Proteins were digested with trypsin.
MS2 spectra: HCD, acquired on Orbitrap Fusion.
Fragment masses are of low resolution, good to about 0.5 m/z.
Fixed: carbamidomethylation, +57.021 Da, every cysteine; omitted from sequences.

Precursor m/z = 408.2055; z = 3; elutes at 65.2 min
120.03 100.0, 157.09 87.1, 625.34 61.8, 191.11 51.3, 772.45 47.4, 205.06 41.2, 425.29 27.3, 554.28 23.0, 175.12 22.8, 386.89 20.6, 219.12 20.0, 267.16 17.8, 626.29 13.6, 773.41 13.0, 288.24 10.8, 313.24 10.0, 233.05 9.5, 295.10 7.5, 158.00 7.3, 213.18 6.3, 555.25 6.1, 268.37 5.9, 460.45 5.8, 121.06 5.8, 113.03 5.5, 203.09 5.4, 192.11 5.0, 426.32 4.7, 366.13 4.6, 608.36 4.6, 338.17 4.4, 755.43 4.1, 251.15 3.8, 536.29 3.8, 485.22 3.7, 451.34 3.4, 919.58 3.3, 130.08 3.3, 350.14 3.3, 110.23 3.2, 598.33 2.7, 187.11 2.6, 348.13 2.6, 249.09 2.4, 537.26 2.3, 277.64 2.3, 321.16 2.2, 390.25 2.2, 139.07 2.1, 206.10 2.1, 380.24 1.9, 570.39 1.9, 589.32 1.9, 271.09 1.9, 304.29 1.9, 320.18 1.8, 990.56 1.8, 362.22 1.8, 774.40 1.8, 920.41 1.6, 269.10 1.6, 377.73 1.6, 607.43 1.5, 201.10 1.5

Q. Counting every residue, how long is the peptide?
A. It contains 10 residues.

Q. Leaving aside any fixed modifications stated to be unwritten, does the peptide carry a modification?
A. The answer is no.

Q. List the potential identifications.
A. TMAFFAEHLR (99%)

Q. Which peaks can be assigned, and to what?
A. 120.03 [imm. F], 157.09 [y1-H2O], 175.12 [y1], 205.06 [a2], 213.18 [y3++], 233.05 [b2], 277.64 [y4++], 288.24 [y2], 313.24 [y5++], 386.89 [y6++], 425.29 [y3], 426.32 [y3 M+1], 460.45 [y7++], 536.29 [y4-H2O], 554.28 [y4], 555.25 [y4 M+1], 598.33 [b5], 625.34 [y5], 626.29 [y5 M+1], 772.45 [y6], 773.41 [y6 M+1], 919.58 [y7], 920.41 [y7 M+1], 990.56 [y8]

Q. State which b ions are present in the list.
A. b2 and b5.